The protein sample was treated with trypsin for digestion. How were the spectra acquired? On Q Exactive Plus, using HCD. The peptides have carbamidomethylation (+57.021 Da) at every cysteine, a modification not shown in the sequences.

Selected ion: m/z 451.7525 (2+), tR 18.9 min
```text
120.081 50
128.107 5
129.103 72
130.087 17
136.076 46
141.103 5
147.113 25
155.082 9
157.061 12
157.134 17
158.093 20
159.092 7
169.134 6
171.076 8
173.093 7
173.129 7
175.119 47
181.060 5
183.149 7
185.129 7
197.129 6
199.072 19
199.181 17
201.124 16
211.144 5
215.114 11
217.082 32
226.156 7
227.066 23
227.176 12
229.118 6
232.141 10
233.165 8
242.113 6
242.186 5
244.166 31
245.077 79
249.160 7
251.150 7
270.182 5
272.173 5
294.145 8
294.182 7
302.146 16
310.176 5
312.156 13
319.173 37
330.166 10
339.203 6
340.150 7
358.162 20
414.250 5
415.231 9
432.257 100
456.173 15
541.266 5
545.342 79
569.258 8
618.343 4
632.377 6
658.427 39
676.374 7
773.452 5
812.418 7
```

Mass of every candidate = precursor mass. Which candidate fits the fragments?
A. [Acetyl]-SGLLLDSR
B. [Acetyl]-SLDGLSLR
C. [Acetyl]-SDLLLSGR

C fits best. Matches (b and y ions) = 2 for A, 4 for B and 9 for C.

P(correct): 0.85
Annotated peaks: 158.093 [y1-NH3]; 173.129 [LS-CO internal]; 175.119 [y1]; 199.181 [LL-CO internal]; 201.124 [LS internal]; 215.114 [y2-NH3]; 217.082 [a2]; 227.066 [b2-H2O]; 227.176 [LL internal]; 229.118 [DL internal]; 232.141 [y2]; 245.077 [b2]; 302.146 [y3-NH3]; 319.173 [y3]; 330.166 [a3]; 340.150 [b3-H2O]; 358.162 [b3]; 414.250 [y4-H2O]; 415.231 [y4-NH3]; 432.257 [y4]; 545.342 [y5]; 658.427 [y6]; 773.452 [y7]